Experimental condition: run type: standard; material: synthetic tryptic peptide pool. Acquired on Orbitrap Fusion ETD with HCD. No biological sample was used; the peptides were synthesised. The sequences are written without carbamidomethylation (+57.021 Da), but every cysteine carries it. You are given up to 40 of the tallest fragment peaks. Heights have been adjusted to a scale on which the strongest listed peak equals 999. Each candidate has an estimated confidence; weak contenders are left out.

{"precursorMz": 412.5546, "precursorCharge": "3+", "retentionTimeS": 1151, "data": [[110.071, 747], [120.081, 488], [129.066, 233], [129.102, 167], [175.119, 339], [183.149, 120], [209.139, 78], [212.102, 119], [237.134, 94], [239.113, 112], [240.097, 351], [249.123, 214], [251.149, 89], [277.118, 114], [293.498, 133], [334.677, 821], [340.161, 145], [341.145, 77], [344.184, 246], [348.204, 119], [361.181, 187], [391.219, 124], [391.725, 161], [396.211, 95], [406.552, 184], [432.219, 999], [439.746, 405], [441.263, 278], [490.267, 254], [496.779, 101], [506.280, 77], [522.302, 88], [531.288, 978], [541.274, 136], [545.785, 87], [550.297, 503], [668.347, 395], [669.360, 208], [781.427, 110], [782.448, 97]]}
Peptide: QQTPLHVAADR
Reliability: firm
Not ruled out: none close
Mods: none
Molecular formula: C52H86N18O17
Calculated monoisotopic mass: 1234.6418 Da
Matched intensity: 76%
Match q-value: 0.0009
Order not shown by the fragments: A9-D10
Ion assignments:
  432.219 y4
  531.288 y5
  334.677 y6^2+
  110.071 imm(H)
  550.297 b5-18
  439.746 y8^2+
  668.347 y6
  240.097 b2-17
  175.119 y1
  490.267 y9^2+
  344.184 b6-18^2+
  669.360 y6 isotope
  361.181 y3
  406.552 parent-18^3+
  340.161 b3-18
  293.498 y8^3+
  391.219 y7^2+
  348.204 internal PLH
  239.113 b2-18
  781.427 y7
  237.134 internal HV
  251.149 internal LH
  545.785 y10-17^2+
  209.139 internal HV-28
  341.145 b3-17